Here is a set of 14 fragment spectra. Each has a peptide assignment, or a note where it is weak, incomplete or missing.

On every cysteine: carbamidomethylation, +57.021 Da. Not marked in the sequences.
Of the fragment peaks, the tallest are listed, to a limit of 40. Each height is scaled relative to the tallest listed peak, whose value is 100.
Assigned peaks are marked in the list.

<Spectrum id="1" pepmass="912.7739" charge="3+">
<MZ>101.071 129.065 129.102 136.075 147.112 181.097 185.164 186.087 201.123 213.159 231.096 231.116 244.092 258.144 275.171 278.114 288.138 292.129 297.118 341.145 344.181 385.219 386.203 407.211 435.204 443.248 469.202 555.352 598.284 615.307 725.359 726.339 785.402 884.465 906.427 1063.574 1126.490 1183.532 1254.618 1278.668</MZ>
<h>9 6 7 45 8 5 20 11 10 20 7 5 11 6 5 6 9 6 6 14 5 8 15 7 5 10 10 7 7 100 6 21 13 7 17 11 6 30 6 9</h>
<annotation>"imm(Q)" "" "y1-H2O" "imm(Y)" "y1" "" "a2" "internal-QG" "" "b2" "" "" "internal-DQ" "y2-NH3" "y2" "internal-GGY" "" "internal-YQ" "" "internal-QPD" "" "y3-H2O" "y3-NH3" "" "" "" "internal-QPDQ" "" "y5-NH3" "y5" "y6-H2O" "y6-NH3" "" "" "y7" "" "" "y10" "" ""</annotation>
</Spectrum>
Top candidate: IVAELN[Deamidated]DVQGQGVDIGGYYQPDQQK with an M+1 precursor
ID confidence: possible, 60%
Next best: IVAELNDVQ[Deamidated]GQGVDIGGYYQPDQQK with an M+1 precursor, unlikely, 15%; IVAELNDVQGQ[Deamidated]GVDIGGYYQPDQQK with an M+1 precursor, unlikely, 10%

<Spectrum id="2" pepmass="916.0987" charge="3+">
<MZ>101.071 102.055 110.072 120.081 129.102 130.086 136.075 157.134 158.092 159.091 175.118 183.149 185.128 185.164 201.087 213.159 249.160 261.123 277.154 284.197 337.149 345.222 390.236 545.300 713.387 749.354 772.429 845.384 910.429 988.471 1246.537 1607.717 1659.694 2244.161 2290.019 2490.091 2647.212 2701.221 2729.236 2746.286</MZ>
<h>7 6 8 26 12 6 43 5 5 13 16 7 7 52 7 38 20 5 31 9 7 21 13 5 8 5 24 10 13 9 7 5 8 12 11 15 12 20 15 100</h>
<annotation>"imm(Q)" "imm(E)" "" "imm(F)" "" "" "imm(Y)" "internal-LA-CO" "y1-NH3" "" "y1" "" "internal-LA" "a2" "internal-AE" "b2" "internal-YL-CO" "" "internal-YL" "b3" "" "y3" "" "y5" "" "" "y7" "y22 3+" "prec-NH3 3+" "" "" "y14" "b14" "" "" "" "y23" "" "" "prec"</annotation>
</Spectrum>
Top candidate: VLAEFSDYLTPEQQVTDNLAELGR with a calcium ion in place of two protons (+37.947 Da); the site is not settled
ID confidence: possible, 40%

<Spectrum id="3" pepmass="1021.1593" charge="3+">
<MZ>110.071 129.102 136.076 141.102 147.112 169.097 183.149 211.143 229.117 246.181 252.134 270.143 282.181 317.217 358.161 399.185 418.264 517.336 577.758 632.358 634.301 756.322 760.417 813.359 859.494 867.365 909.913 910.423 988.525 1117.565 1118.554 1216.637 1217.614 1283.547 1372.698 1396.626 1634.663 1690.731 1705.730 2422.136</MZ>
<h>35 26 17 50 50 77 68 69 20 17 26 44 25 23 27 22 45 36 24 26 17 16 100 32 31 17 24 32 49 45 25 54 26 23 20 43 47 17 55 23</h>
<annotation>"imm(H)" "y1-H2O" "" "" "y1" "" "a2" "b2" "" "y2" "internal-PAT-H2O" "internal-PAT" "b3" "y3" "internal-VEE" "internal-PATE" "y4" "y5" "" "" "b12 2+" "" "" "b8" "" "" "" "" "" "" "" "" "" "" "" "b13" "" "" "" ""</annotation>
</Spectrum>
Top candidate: IPATEEGDIFGHEFMGVVEEVGAEVTAVK with an M+1 precursor
ID confidence: likely, 80%
Next best: PATEEGDIFGHEFMGVVEEVGADVTAVKK, unlikely, 5%
More than one peptide fits the precursor and some of the fragments.

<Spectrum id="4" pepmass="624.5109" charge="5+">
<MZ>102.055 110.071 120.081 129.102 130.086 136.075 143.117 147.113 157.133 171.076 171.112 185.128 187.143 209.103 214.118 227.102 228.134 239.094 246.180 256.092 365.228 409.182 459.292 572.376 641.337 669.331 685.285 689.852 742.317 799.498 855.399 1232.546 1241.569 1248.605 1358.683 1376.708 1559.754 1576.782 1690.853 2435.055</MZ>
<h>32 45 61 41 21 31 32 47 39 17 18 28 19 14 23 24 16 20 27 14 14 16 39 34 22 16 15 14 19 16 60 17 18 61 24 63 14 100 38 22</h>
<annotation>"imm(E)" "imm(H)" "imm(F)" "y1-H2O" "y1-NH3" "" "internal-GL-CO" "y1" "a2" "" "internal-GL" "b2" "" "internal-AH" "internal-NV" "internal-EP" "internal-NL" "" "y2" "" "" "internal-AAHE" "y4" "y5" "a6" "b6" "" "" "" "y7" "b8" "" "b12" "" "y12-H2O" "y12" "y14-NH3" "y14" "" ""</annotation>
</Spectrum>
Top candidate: LAAHEFEGLGDTSTLAEPEVVDNLINVVK with a calcium ion in place of two protons (+37.947 Da) (unlocalised)
ID confidence: possible, 40%

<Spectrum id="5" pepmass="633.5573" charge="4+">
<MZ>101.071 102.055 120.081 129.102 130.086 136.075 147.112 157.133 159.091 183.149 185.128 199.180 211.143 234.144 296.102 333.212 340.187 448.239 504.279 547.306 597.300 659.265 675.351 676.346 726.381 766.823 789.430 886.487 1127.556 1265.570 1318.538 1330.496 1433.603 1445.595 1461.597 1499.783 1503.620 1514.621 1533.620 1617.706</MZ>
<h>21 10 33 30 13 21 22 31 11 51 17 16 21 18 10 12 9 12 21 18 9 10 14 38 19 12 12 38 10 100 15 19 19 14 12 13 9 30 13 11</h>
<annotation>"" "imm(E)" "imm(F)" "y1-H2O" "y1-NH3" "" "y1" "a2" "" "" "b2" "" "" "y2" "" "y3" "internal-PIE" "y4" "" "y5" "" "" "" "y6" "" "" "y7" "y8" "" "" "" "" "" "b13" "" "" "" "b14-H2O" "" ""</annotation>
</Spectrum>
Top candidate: IAPIFFNTMEDAGSLPIEVDVSK + a calcium ion in place of two protons (+37.947 Da) (site open)
ID confidence: possible, 40%

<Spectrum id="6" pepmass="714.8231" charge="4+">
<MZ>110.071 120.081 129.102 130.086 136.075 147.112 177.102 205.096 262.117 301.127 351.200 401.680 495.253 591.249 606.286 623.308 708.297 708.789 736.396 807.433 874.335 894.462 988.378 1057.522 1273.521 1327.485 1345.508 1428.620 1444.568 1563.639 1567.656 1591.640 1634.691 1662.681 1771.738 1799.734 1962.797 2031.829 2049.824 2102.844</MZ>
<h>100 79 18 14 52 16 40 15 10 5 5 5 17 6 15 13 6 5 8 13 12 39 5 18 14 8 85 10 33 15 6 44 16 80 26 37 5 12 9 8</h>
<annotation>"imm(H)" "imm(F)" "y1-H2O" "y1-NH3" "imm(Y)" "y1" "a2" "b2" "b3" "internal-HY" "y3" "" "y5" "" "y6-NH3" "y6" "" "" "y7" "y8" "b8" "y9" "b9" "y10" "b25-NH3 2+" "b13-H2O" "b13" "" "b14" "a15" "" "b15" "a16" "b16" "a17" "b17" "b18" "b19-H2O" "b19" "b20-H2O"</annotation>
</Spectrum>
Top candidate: GFGFIAQDNGGQDVFAHYSAIQGSGFK plus a calcium ion in place of two protons (+37.947 Da), site not determined
ID confidence: probable, 90%

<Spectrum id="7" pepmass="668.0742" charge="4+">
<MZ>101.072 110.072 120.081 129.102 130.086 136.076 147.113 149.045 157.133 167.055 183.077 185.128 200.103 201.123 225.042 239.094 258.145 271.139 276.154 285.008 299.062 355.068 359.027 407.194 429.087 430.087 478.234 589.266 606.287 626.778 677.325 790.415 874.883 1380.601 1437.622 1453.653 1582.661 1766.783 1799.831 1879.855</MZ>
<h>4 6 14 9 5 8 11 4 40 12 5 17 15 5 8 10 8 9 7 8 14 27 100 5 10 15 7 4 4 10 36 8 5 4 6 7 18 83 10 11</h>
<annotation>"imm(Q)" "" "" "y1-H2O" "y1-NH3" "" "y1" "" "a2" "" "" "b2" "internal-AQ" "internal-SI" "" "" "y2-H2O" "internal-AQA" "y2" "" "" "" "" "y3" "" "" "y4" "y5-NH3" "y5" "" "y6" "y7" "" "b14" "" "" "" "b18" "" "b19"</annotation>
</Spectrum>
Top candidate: AIAQVGSISANSDQTIGDLIAQAMEK plus a calcium ion in place of two protons (+37.947 Da), site not determined
ID confidence: possible, 40%

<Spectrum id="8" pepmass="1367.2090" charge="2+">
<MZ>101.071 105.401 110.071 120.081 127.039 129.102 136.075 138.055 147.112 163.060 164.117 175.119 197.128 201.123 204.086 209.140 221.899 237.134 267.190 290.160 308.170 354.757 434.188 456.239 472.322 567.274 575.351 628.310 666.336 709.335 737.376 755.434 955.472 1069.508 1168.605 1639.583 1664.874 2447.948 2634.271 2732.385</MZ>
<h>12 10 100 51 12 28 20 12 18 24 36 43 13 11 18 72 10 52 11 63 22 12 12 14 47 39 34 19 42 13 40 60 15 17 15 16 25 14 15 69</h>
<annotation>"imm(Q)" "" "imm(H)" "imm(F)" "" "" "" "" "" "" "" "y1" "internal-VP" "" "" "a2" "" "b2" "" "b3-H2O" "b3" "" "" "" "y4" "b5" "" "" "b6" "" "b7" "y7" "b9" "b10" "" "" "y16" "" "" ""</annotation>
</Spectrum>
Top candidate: HVAMQVAAFNPIAVDEAN[Deamidated]VPADILAR
ID confidence: likely, 75%
Next best: HVAMQVAAFNPIAVDEANVPADILAR with an M+1 precursor, unlikely, 15%
Deamidation and a 13C precursor both add about 1 Da.

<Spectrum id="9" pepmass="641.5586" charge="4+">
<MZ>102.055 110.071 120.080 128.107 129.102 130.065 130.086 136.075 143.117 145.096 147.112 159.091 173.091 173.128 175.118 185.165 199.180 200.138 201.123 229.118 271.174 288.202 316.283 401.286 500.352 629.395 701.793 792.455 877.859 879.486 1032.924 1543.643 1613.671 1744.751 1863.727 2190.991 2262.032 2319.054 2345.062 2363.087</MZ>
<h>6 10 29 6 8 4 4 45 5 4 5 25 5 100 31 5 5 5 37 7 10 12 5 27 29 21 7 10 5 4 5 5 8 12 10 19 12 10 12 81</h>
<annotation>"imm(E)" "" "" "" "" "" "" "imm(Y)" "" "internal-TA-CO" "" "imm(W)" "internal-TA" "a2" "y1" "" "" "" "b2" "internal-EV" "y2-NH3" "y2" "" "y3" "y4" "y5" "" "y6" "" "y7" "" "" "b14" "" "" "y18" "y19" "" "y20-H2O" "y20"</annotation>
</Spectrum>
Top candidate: SLTAWIESYAQNPNASYEVLLR with a calcium ion in place of two protons (+37.947 Da) (unlocalised)
ID confidence: probable, 90%

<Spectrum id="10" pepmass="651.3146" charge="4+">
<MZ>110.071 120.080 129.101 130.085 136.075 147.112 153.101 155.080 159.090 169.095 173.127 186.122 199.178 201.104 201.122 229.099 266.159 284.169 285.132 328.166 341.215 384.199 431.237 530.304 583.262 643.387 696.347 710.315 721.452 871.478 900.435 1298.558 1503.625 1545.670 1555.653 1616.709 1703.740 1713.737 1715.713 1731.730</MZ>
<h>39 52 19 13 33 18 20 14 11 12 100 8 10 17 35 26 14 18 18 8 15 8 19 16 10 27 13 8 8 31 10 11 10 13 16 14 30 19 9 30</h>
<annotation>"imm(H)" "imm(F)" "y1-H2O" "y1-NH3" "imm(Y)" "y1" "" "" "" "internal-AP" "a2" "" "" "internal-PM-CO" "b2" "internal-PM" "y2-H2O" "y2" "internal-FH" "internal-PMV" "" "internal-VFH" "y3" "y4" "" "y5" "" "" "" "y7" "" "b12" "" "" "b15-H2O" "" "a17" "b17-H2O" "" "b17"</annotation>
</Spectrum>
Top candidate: SIAPMVLAEYANTSSASPMIVFHK with a calcium ion in place of two protons (+37.947 Da); the site is not settled
ID confidence: possible, 40%

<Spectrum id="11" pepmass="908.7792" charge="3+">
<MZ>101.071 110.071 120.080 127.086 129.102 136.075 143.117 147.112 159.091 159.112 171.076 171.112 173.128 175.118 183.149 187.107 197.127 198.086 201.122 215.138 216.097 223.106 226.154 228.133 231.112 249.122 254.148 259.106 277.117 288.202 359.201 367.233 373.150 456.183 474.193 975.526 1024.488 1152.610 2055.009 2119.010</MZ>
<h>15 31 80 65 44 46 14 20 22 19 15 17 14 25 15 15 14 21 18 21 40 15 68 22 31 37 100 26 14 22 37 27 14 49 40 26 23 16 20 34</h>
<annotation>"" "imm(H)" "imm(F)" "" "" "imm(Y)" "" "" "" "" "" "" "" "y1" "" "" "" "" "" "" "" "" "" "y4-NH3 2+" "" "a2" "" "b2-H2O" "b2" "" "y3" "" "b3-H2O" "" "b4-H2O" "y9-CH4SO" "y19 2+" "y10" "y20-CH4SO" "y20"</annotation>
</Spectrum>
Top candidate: EFNTIAVDDGIAMGHLGM[Oxidation]LYSLPSR with an M+1 precursor
ID confidence: probable, 85%
Chemical formula: C119H187N31O38S2; Calculated mass: 2722.3095 Da; Intensity explained: 41%; Order not fixed by the main ion series: E1-F2, N3-I5, V7-H15, L16-L22, P23-S24

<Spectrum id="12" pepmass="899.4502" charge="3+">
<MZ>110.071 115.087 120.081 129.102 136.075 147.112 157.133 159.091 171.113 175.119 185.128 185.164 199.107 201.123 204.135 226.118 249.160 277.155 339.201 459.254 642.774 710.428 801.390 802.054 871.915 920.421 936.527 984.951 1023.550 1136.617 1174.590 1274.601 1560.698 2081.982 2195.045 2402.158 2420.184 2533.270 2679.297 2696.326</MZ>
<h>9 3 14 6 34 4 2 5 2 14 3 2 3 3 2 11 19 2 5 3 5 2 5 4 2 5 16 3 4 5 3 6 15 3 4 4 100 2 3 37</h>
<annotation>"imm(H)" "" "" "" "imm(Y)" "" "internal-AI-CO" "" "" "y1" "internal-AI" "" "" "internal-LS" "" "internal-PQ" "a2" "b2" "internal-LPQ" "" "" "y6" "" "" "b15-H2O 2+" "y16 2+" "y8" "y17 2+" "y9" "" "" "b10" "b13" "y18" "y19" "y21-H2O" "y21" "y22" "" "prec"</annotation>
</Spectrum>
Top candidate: YLPQLLEHIENGDLSPEAIITHR with a calcium ion in place of two protons (+37.947 Da); the site is not settled
ID confidence: probable, 90%

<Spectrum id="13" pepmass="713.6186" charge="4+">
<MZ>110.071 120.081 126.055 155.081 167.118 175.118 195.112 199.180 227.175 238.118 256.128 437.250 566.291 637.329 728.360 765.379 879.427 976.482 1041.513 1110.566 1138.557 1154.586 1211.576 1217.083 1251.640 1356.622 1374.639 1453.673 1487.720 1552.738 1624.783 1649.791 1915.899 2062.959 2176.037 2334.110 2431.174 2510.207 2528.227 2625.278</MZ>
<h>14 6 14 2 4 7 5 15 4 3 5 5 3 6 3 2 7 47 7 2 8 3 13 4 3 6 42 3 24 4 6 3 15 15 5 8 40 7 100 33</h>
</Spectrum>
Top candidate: no confident match

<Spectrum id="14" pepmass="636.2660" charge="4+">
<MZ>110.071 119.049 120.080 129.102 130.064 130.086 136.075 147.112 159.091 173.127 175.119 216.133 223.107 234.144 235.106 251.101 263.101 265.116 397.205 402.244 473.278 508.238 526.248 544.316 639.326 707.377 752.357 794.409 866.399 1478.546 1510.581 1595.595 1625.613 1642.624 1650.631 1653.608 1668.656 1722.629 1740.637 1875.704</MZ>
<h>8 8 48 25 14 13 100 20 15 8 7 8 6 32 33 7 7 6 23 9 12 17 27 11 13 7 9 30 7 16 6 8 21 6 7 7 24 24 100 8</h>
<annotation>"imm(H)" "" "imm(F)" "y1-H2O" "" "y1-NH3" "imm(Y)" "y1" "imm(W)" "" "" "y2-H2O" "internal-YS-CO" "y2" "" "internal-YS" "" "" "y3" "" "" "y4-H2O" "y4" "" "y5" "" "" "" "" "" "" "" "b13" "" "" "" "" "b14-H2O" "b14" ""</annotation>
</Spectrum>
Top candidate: DFICNWLGNHGWSDYLEYSK plus a calcium ion in place of two protons (+37.947 Da), site not determined
ID confidence: possible, 40%

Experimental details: The digest was prepared with trypsin. For these measurements the instrument was Q Exactive. Peaks come from MaxQuant's processed lists, in which most multiply charged fragments are given as 1+.